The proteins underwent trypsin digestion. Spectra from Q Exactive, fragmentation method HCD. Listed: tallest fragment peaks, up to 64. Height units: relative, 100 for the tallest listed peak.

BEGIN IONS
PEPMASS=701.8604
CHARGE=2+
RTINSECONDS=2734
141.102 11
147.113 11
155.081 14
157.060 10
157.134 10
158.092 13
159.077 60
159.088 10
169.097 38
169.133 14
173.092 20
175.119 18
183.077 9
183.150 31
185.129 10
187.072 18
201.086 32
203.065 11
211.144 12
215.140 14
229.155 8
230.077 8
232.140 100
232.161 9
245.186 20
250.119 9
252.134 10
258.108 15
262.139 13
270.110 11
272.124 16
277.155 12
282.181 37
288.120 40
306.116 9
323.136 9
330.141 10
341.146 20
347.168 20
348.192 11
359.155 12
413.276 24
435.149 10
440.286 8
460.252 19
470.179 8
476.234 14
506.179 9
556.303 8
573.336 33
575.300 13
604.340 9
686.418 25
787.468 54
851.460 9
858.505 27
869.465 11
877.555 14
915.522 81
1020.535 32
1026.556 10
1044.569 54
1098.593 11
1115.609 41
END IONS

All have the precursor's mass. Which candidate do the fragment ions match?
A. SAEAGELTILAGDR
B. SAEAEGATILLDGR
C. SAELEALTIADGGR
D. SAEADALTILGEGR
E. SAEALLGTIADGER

Candidate B: SAEAEGATILLDGR.

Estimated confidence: very high, 99%
Fragment annotation: internal-AT-H2O = 155.081, y1-NH3 = 158.092, b2 = 159.077, internal-AT = 173.092, y1 = 175.119, internal-AE-H2O = 183.077, internal-EG = 187.072, internal-AE = 201.086, internal-TI = 215.140, y2 = 232.140, internal-AEG = 258.108, b3-H2O = 270.110, internal-AEA = 272.124, b3 = 288.120, y3-NH3 = 330.141, b4-H2O = 341.146, y3 = 347.168, b4 = 359.155, y4 = 460.252, y5 = 573.336, y6 = 686.418, y7 = 787.468, y8 = 858.505, y9 = 915.522, y10-H2O = 1026.556, y10 = 1044.569, y11 = 1115.609